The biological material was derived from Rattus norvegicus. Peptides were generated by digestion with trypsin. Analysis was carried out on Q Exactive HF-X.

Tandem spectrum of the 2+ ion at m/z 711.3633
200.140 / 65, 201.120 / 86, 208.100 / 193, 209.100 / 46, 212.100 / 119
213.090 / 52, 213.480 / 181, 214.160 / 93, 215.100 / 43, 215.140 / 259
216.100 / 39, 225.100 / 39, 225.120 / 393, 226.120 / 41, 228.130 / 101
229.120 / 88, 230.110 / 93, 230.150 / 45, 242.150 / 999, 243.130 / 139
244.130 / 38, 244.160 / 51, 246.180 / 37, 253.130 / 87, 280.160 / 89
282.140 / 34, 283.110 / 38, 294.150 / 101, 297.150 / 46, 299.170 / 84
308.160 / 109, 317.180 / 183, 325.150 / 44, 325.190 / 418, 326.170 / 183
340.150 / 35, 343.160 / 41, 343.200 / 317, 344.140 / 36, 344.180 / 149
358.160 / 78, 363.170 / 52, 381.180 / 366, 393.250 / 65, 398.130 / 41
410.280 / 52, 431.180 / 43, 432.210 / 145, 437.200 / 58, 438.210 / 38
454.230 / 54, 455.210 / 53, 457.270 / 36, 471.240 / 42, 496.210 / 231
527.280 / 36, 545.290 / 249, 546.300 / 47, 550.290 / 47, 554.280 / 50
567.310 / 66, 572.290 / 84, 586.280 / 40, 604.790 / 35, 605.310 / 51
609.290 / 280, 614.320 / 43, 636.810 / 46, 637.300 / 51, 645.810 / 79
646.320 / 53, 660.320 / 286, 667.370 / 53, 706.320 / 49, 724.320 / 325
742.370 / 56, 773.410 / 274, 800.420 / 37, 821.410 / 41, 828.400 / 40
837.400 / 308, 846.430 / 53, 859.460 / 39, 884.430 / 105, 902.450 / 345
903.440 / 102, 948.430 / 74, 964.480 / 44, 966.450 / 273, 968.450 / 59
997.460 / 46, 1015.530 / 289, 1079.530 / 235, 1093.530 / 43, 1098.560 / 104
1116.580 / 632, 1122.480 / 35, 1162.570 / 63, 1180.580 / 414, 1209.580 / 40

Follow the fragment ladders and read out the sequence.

The precursor ion (m/z 711.3633, charge 2+) has a neutral mass of 1420.712 Da.

y ions, from the C-terminus, starting at water plus a proton (19.018):
y2 294.150: +275.132 = a gap consistent with F + Q, or K + M(+15.99)
y3 381.180: +87.030 = S
y4 496.210: +115.030 = D
y5 609.290: +113.080 = L/I
y6 724.320: +115.030 = D
y7 837.400: +113.080 = L/I
y8 966.450: +129.050 = E
y9 1079.530: +113.080 = L/I
y10 1180.580: +101.050 = T
Subtract the last y ion from the whole peptide (MH+): 241.14 = a gap consistent with L/I + Q

b series (read from the N-terminus; start 1.007, a proton):
b2 242.150: +241.143 = a gap consistent with L/I + Q
b3 343.200: +101.050 = T

So far the sequence reads [241.143]TLELDLDS[275.132], with masses in place of the unread parts. Any L could be I.

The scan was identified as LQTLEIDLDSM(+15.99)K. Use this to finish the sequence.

241.143 = LQ (calculated 241.143)
275.132 = M(+15.99)K (calculated 275.130)
Whole peptide: calculated 1420.712 Da, measured 1420.712.

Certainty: 0.99
Fragment matches: 242.150 (b2+), 1116.580 (y10-CH4SO+), 325.190 (b3-H2O+), 1180.580 (y10+), 225.120 (b2-NH3+), 381.180 (y3+), 902.450 (y8-CH4SO+), 724.320 (y6+), 343.200 (b3+), 837.400 (y7+), 1015.530 (y9-CH4SO+), 660.320 (y6-CH4SO+), 609.290 (y5+), 773.410 (y7-CH4SO+), 966.450 (y8+), 215.140 (int(TL)), 1079.530 (y9+), 496.210 (y4+), 326.170 (b3-NH3+), 317.180 (y3-CH4SO+), 344.180 (int(TLE)), 432.210 (y4-CH4SO+), 294.150 (y2+), 229.120 (int(ID)), 645.810 (y11-H2O++), 358.160 (int(EID)), 948.430 (y8-H2O+), 567.310 (b5-H2O+), 1162.570 (y10-H2O+), 646.320 (y11-NH3++), 363.170 (y3-H2O+), 706.320 (y6-H2O+), 230.150 (y2-CH4SO+), 431.180 (int(DLDS)), 457.270 (int(TLEI)), 340.150 (int(EID-H2O))